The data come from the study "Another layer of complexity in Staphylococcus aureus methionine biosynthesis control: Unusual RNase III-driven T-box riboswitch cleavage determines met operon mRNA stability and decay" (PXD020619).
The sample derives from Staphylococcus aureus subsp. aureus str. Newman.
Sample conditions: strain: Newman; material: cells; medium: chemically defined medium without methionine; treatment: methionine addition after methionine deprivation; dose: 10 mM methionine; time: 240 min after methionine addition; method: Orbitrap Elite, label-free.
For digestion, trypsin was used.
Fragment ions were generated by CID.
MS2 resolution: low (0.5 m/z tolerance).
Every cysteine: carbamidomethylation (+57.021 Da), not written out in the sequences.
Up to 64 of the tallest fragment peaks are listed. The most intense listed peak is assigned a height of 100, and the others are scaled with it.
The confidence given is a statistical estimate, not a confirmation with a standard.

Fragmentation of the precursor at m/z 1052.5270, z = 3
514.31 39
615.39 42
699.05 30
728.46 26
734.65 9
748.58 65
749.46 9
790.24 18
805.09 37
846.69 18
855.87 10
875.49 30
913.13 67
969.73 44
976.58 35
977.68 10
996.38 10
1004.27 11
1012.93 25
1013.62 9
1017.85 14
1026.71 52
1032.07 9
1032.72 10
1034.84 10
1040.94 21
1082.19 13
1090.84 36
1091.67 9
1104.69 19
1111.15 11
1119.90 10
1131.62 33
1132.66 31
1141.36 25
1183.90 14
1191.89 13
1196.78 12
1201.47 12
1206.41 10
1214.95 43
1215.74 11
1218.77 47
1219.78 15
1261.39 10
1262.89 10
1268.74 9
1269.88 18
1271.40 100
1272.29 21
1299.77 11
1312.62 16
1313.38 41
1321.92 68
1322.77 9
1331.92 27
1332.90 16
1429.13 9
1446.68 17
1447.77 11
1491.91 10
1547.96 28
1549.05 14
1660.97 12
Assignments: 514.31 -> y4, 615.39 -> y5 +T, 728.46 -> y6 +I, 875.49 -> y7 +F, 976.58 -> y8 +T, 1104.69 -> y9 +Q, 1218.77 -> y10 +N, 1331.92 -> y11 +L, 1547.96 -> y13 +TD, 1660.97 -> y14 +I, 1183.90 -> y20²⁺, 1269.88 -> y22²⁺ +GD, 790.24 -> b7, 1131.62 -> b10 +ELV, 1268.74 -> b11 +H, 699.05 -> b12²⁺ +Q, 748.58 -> b13²⁺ +V, 805.09 -> b14²⁺ +I, 855.87 -> b15²⁺ +T, 913.13 -> b16²⁺ +D, 969.73 -> b17²⁺ +L, 1026.71 -> b18²⁺ +N, 1090.84 -> b19²⁺ +Q, 1141.36 -> b20²⁺ +T, 1214.95 -> b21²⁺ +F, 1271.40 -> b22²⁺ +I, 1321.92 -> b23²⁺ +T, 1446.68 -> y12 or y25²⁺, 977.68 -> y8 isotope, 1219.78 -> y10 isotope, 1332.90 -> y11 isotope, 1549.05 -> y13 isotope
Leading candidate: TYESHGDELVHQVITDLNQTFITPIER
How sure: 0.99
Modifications: none
Mass error: +0.7 ppm
Backbone bonds with an ion: 16 of 26
Species: Staphylococcus aureus
Measured neutral mass: 3154.559 Da
Residues the ladder does not order: T1-H5, G6-D7, E8-V10, P24-R27